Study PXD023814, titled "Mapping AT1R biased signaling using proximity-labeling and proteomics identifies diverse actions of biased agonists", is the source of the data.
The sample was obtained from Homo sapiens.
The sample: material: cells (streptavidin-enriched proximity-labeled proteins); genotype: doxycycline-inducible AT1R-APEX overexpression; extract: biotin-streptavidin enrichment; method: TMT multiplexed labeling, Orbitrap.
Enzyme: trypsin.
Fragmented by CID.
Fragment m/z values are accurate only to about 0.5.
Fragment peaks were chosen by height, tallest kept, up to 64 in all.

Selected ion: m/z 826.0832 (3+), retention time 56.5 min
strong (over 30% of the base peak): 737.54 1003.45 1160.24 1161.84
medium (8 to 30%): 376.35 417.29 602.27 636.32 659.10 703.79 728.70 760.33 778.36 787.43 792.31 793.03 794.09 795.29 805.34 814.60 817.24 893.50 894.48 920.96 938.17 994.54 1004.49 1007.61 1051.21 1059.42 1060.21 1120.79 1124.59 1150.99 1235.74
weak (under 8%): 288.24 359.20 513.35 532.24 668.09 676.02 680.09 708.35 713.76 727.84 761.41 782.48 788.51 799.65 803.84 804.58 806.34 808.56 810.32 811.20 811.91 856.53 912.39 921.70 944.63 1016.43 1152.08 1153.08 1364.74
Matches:
1. [TMT6plex]-ESGVGQTDWSGVEAGEFLK[TMT6plex] with a sodium ion in place of a proton (+21.982 Da) (unlocalised) (confidence 0.90)
From protein: 182 kDa tankyrase-1-binding protein (TNKS1BP1, Q9C0C2)
Matched peaks:
* 737.54 = y11^2
* 1003.45 = b8
* 817.24 = b14^2
* 938.17 = y15^2
* 920.96 = b16^2
* 1004.49 = b8 13C
* 1051.21 = b18^2 or y18-NH3^2
* 636.32 = y3
* 376.35 = y1
* 1059.42 = y18^2
* 602.27 = b4
* 994.54 = b17^2
* 787.43 = y4 or b6